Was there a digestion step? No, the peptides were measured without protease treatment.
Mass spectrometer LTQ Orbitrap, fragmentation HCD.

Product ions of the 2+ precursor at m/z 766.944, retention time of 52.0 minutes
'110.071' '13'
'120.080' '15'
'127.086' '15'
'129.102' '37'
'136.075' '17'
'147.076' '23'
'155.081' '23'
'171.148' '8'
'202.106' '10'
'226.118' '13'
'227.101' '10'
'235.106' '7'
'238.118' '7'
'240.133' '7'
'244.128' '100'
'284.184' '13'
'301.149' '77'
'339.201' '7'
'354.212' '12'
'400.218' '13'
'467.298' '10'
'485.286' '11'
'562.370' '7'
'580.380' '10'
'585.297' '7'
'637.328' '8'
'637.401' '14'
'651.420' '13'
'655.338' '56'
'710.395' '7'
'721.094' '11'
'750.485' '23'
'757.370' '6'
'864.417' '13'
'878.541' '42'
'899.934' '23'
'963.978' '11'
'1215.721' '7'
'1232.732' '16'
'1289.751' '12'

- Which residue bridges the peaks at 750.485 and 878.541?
  That is a gap of 128.056, so it matches glutamine (Q) (residue mass 128.059).

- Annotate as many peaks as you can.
  - 147.08: y1
- 244.13: y2
- 301.15: y3
- 400.22: y4
- 655.34: y7
- 710.40: y14 2+
- 339.20: b3
- 467.30: b4
- 580.38: b5
- 651.42: b6
- 750.49: b7
- 878.54: b8
- 1232.73: b12
- 1289.75: b13
- 226.12: y2-H2O
- 227.10: y2-NH3
- 637.33: y7-H2O
- 562.37: b5-H2O
- 127.09: int. PG-CO
- 155.08: int. PG
- 354.21: int. PQK
- 637.40: int. PQKIAV

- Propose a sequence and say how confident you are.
  * IPQKIAVQPGTVGPQ: 0.99

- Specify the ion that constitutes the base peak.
  The m/z 244.128 peak is y2, meaning the last 2 residues (PQ), charge 1+.

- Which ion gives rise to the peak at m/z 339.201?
  m/z 339.201 is labelled b3, which refers to the first 3 residues (IPQ), charge 1+.